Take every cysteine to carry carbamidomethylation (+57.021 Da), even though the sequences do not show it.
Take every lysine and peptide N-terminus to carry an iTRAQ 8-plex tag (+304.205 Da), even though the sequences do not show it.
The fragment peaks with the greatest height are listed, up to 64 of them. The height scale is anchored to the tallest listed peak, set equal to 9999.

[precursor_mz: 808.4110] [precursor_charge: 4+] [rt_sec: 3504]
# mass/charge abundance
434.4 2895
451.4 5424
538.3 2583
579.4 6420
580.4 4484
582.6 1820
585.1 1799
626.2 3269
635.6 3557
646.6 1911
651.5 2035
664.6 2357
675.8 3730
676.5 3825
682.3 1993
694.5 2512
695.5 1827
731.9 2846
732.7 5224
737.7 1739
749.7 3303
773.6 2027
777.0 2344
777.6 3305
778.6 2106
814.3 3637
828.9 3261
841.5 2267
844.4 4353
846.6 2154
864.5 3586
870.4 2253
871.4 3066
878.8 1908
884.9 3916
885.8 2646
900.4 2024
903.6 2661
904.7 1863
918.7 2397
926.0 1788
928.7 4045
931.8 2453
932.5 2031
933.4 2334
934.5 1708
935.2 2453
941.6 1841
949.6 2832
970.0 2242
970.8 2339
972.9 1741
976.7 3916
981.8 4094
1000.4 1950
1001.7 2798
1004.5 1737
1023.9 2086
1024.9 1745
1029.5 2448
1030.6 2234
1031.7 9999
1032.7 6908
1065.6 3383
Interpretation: ELENLQHTVEELQAQVHSM[Oxidation]DGAK
P(correct): 90%
Matched intensity: 36%; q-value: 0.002; Protein: GRIP1-associated protein 1 (Gripap1, Q9JHZ4); Residues: 496-518; Stretches of unproven order: L2-E3, N4-L5, V9-E10, L12-V16, G21-A22
Peak identities: b1 at 434.4, y1 at 451.4, y3 at 579.4, b7++ at 585.1, b8++ at 635.6, b3 at 676.5, y4 at 694.5, b10++ at 749.7, b11++ at 814.3, y5 at 841.5, b5 at 903.6, b5 13C at 904.7, y6 at 928.7, y15++ at 981.8, b6 at 1031.7, b6 13C at 1032.7, y7 at 1065.6

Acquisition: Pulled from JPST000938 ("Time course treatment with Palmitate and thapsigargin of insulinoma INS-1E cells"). Sample species: Rattus rattus. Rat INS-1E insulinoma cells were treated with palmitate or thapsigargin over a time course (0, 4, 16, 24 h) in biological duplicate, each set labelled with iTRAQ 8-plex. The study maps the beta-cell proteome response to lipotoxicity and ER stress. Sample conditions: material: INS-1E insulinoma cells; strain: INS-1E. For digestion, trypsin was used. Tandem mass spectra were obtained on LTQ Orbitrap Velos by means of CID fragmentation. Fragment masses are of low resolution, good to about 0.5 m/z.